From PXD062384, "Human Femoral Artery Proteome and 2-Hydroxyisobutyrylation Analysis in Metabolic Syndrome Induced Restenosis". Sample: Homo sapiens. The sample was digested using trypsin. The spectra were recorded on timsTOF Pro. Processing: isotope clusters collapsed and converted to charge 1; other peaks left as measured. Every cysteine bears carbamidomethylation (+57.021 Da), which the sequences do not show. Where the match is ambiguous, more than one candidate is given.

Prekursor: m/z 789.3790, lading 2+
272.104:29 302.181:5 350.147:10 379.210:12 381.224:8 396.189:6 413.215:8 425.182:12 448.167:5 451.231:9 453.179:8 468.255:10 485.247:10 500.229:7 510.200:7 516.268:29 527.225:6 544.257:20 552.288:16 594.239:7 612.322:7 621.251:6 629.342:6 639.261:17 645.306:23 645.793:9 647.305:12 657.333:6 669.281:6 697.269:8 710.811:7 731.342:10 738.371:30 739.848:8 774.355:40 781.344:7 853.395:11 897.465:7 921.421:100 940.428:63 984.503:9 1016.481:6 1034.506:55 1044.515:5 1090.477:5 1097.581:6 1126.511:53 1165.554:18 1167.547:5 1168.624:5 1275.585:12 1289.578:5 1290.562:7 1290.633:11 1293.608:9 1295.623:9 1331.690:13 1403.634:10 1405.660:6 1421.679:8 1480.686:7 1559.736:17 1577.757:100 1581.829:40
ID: VGQQMIFEEHGFR
Confidence: confident
Modified residues: none | Formula: C70H104N20O20S | Theoretical neutral mass: 1576.7456 Da | Precursor error: -1.4 ppm | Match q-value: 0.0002 | Protein's organism: Homo sapiens | Precursor neutral mass: 1576.743 Da | Termini: one end was not made by the enzyme | Order taken from the database: G11-F12
Labelled peaks:
- y3, 379.210
- y4, 516.268
- y5, 645.306
- y6, 774.355
- y7, 921.421
- y8, 1034.506
- y9, 1165.554
- y10, 1293.608
- y10^2+, 647.305
- y11, 1421.679
- y12^2+, 739.848
- b4, 413.215
- b5, 544.257
- b6, 657.333
- b12, 1403.634
- y8-18, 1016.481
- y10-18, 1275.585
- y12-17^2+, 731.342
- b4-17, 396.189
- b5-17, 527.225
- a6, 629.342
- precursor, 1577.757